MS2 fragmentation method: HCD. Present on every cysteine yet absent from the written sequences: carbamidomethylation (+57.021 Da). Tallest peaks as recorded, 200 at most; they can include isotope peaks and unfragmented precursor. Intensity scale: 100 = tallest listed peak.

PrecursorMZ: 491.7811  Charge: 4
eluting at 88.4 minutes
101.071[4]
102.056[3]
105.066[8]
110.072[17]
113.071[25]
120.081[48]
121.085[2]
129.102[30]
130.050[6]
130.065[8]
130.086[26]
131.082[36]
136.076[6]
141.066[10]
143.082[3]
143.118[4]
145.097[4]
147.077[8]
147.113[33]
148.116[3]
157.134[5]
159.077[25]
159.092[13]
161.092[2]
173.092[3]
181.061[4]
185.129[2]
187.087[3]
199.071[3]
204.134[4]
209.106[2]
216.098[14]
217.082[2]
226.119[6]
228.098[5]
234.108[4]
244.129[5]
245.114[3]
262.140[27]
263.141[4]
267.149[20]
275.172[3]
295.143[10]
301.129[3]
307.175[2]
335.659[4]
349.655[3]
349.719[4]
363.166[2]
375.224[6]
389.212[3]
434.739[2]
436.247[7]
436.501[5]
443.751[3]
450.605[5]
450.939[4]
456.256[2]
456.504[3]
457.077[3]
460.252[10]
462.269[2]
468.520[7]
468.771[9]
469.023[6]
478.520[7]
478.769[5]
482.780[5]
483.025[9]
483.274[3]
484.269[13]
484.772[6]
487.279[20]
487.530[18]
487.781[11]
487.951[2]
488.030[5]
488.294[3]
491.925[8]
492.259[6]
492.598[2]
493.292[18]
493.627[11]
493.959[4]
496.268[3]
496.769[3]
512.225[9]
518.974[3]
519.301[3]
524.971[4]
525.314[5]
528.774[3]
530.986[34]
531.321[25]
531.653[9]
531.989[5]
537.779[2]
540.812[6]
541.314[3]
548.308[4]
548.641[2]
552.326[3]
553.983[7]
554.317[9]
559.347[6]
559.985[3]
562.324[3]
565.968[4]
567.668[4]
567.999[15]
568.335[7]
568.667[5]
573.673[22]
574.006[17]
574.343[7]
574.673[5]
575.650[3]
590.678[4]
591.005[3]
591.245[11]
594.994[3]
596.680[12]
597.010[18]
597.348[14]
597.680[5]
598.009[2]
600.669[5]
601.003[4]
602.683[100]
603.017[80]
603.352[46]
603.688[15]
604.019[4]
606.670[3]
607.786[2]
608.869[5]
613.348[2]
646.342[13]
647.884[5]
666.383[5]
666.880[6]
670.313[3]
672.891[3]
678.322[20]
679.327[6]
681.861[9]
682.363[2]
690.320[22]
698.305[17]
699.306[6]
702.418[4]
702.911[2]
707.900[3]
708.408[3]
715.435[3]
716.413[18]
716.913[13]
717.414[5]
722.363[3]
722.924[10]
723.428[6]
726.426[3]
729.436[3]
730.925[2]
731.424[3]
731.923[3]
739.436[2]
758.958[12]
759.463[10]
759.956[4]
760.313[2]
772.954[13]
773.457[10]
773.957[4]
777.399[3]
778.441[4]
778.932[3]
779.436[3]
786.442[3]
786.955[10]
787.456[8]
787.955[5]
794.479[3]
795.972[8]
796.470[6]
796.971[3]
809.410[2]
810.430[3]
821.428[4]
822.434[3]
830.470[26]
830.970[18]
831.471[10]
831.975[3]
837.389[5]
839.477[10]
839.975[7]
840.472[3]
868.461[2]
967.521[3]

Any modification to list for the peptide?
No modifications to list.

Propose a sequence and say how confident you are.
GTSQIQRLIVAREHIDK
Assignment confidence: 99%

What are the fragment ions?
[(101.071, "imm Q"), (102.056, "imm E"), (110.072, "imm H"), (129.102, "y1-H2O"), (130.086, "y1-NH3"), (131.082, "a2"), (141.066, "b2-H2O"), (147.113, "y1"), (148.116, "y1 iso1"), (159.077, "b2"), (228.098, "b3-H2O"), (244.129, "y2-H2O"), (245.114, "y2-NH3"), (262.140, "y2"), (263.141, "y2 iso1"), (375.224, "y3"), (434.739, "y7++"), (450.605, "y11+++"), (450.939, "y11+++ iso1"), (456.256, "int VARE"), (484.269, "y8++"), (484.772, "y8++ iso1"), (487.279, "prec-H2O++++"), (487.530, "prec-NH3++++"), (487.781, "prec-NH3++++ iso1"), (488.030, "prec-NH3++++ iso2"), (530.986, "y13+++"), (531.321, "y13+++ iso1"), (531.653, "y13+++ iso2"), (531.989, "y13+++ iso3"), (540.812, "y9++"), (541.314, "y9++ iso1"), (573.673, "y14+++"), (574.006, "y14+++ iso1"), (574.343, "y14+++ iso2"), (574.673, "y14+++ iso3"), (602.683, "y15+++"), (603.017, "y15+++ iso1"), (603.352, "y15+++ iso2"), (603.688, "y15+++ iso3"), (606.670, "b16+++"), (730.925, "y12-NH3++"), (731.424, "y12-NH3++ iso1"), (731.923, "y12-NH3++ iso2"), (739.436, "y12++"), (786.442, "b14-H2O++"), (795.972, "y13++"), (796.470, "y13++ iso1"), (796.971, "y13++ iso2"), (868.461, "y7")]

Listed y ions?
y1, y2, y3, y7, y8, y9, y11, y12, y13, y14 and y15.

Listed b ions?
b2 and b16.

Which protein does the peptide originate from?
Medium-chain specific acyl-CoA dehydrogenase, mitochondrial (ACADM, P11310), residues 402 to 418.

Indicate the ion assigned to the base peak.
m/z 602.683 is due to y15+++, that is, the last 15 residues (SQIQRLIVAREHIDK), charge 3+.